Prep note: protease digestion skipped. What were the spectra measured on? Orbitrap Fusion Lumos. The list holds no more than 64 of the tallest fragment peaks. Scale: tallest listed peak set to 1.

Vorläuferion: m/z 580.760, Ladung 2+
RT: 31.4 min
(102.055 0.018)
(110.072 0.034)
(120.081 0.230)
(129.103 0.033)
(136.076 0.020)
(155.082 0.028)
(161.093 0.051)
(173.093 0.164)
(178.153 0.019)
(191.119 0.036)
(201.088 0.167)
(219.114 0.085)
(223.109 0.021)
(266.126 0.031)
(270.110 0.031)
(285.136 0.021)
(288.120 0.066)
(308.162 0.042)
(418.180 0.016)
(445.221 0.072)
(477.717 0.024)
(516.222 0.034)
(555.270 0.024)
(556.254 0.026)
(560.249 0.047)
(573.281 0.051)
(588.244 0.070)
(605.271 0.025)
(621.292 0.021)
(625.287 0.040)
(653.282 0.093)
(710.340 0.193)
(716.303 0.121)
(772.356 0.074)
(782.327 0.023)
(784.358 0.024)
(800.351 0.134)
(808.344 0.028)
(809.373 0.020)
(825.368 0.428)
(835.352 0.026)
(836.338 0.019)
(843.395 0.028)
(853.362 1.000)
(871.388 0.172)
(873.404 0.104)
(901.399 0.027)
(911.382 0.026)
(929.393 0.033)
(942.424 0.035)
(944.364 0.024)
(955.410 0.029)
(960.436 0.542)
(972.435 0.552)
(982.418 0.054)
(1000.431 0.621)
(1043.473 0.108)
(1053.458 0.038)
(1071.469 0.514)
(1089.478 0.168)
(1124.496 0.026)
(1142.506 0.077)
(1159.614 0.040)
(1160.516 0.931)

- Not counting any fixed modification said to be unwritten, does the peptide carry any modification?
  No, none to report.

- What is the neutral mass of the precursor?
  Result 1159.505 Da; calc: (m/z − 1.00728) × 2.

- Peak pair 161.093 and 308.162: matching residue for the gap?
  Observed 147.069, residue mass 147.068, matched to phenylalanine (F).

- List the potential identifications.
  {"AESYHQHFAA": "99%"}

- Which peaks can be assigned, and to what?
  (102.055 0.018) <Imm-E>
(110.072 0.034) <Imm-H>
(120.081 0.230) <Imm-F>
(129.103 0.033) <unknown>
(136.076 0.020) <Imm-Y>
(155.082 0.028) <unknown>
(161.093 0.051) <y2>
(173.093 0.164) <a2>
(178.153 0.019) <unknown>
(191.119 0.036) <int FA-CO>
(201.088 0.167) <b2>
(219.114 0.085) <int FA>
(223.109 0.021) <unknown>
(266.126 0.031) <int HQ>
(270.110 0.031) <b3-H2O>
(285.136 0.021) <int HF>
(288.120 0.066) <b3>
(308.162 0.042) <y3>
(418.180 0.016) <b7-H2O^2>
(445.221 0.072) <y4>
(477.717 0.024) <unknown>
(516.222 0.034) <int SYHQ>
(555.270 0.024) <unknown>
(556.254 0.026) <y5-NH3>
(560.249 0.047) <a5>
(573.281 0.051) <y5>
(588.244 0.070) <b5>
(605.271 0.025) <unknown>
(621.292 0.021) <unknown>
(625.287 0.040) <unknown>
(653.282 0.093) <unknown>
(710.340 0.193) <y6>
(716.303 0.121) <b6>
(772.356 0.074) <unknown>
(782.327 0.023) <unknown>
(784.358 0.024) <unknown>
(800.351 0.134) <unknown>
(808.344 0.028) <unknown>
(809.373 0.020) <unknown>
(825.368 0.428) <a7>
(835.352 0.026) <b7-H2O>
(836.338 0.019) <b7-NH3>
(843.395 0.028) <unknown>
(853.362 1.000) <b7>
(871.388 0.172) <unknown>
(873.404 0.104) <y7>
(901.399 0.027) <unknown>
(911.382 0.026) <unknown>
(929.393 0.033) <unknown>
(942.424 0.035) <y8-H2O>
(944.364 0.024) <unknown>
(955.410 0.029) <unknown>
(960.436 0.542) <y8>
(972.435 0.552) <a8>
(982.418 0.054) <b8-H2O>
(1000.431 0.621) <b8>
(1043.473 0.108) <a9>
(1053.458 0.038) <b9-H2O>
(1071.469 0.514) <b9>
(1089.478 0.168) <y9>
(1124.496 0.026) <unknown>
(1142.506 0.077) <unknown>
(1159.614 0.040) <unknown>
(1160.516 0.931) <prec>